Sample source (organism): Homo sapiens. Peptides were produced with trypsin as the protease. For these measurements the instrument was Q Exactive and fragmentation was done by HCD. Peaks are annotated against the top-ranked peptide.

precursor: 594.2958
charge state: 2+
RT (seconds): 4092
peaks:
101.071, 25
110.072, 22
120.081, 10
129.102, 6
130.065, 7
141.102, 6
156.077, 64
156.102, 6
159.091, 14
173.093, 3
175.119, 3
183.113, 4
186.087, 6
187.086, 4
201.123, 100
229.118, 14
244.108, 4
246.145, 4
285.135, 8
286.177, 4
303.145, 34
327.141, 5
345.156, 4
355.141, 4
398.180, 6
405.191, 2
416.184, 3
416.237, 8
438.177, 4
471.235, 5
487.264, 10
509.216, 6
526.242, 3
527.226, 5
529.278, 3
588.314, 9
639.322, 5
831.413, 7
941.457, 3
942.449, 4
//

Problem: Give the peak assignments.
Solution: y1 +H at 156.077; y2 +F at 303.145; y4 +AL at 487.264; y5 +T at 588.314; y7 +GW at 831.413; b2 +DI at 229.118; y2-H2O at 285.135; y8-H2O at 941.457; y8-NH3 at 942.449; y8-H2O++ at 471.235; a2 at 201.123; internal TA at 173.093; internal QG at 186.087; internal GW at 244.108; internal TAL at 286.177; internal GWT at 345.156; immonium Q at 101.071; immonium H at 110.072; immonium F at 120.081; immonium W at 159.091

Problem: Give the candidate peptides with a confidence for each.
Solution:
1) DIQGWTALFH (high, 99%)

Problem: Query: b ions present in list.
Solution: b2.

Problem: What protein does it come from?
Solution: Ankyrin repeat and SAM domain-containing protein 3 (ANKS3, Q6ZW76), residues 132 to 141.